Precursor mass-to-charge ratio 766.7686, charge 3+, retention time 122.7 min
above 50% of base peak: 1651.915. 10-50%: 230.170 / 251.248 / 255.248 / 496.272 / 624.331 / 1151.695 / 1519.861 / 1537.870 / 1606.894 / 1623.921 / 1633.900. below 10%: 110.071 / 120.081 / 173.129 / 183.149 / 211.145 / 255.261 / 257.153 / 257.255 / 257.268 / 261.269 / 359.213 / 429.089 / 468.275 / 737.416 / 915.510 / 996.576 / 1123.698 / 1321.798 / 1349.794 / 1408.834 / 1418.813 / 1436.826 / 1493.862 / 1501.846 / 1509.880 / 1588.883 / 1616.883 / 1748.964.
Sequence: (+229.16)-EHQIGK(+229.16)PTSTNPIASIF
Confidence in the match: firm
Molecular formula: C98[13C]8H170N24[15N]2O30
Calculated monoisotopic mass: 2297.2785 Da
Precursor error: +2.4 ppm
Explained intensity: 79%
Cleavages seen: 10 of 16
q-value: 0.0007
Protein: Isocitrate dehydrogenase [NADP] (A0A3Q2DA04)
Location: 359-375
Neutral mass: 2297.284 Da
Identified fragments: 359.213 b1, 496.272 b2, 624.331 b3, 737.416 b4, 1151.695 b6, 1349.794 b8, 1436.826 b9, 1537.870 b10, 1651.915 b11, 1748.964 b12, 1418.813 b9-H2O, 1519.861 b10-H2O, 1633.900 b11-H2O, 468.275 a2, 1123.698 a6, 1321.798 a8, 1408.834 a9, 1509.880 a10, 1623.921 a11, 183.149 int. PI-CO, 211.145 int. PI, 110.071 immonium H, 120.081 immonium F, 230.170 cleaved tag

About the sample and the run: The biological material was derived from Cyprinodon variegatus. The sample: run type: fraction series; material: liver; sex: male; TMT mix: 5 ethinyl estradiol 100 ng/L pools and 5 solvent control (DMSO) pools; time: 7 days exposure. The protein sample was treated with trypsin for digestion. Mass spectrometer used: LTQ Orbitrap Elite.